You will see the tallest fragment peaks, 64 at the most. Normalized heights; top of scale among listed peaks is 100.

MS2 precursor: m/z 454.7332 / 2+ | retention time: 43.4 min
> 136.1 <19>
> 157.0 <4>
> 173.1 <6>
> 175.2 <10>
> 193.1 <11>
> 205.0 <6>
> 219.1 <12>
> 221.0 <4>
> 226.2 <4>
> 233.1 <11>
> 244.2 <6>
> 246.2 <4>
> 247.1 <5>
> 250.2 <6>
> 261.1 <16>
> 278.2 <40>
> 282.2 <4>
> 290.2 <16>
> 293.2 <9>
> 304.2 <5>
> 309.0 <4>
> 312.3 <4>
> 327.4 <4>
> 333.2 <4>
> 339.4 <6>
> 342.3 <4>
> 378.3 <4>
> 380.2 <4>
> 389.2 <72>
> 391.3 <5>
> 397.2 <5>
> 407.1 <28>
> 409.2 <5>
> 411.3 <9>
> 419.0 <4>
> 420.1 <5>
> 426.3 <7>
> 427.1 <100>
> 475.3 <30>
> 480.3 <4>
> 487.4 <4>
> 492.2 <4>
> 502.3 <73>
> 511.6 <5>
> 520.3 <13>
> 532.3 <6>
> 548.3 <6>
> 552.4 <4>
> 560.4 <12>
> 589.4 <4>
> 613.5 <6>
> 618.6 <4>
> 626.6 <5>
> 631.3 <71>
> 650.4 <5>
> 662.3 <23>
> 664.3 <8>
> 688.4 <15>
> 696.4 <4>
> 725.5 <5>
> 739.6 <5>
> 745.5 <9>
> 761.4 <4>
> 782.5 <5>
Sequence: YNEIVDR
How sure: 99%
Lower-ranked matches: none found
Mods: none
Formula: C39H61N11O14
Calculated mass: 907.4399 Da
Stretches of unproven order: none
Interpreted peaks: [(175.2, "y1"), (250.2, "a2"), (261.1, "b2-NH3"), (278.2, "b2"), (290.2, "y2"), (389.2, "y3"), (407.1, "b3"), (502.3, "y4"), (520.3, "b4"), (631.3, "y5"), (745.5, "y6")]

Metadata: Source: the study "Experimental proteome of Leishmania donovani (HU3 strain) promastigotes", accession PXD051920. Organism: Leishmania donovani. Experimental condition: strain: HU3; material: promastigote cells; time: mid-logarithmic growth phase; medium: RPMI with 10% fetal bovine serum and hemin. For digestion, trypsin was used. Data acquired on LTQ Orbitrap Velos. Low-resolution MS/MS; allow 0.5 m/z on fragment masses.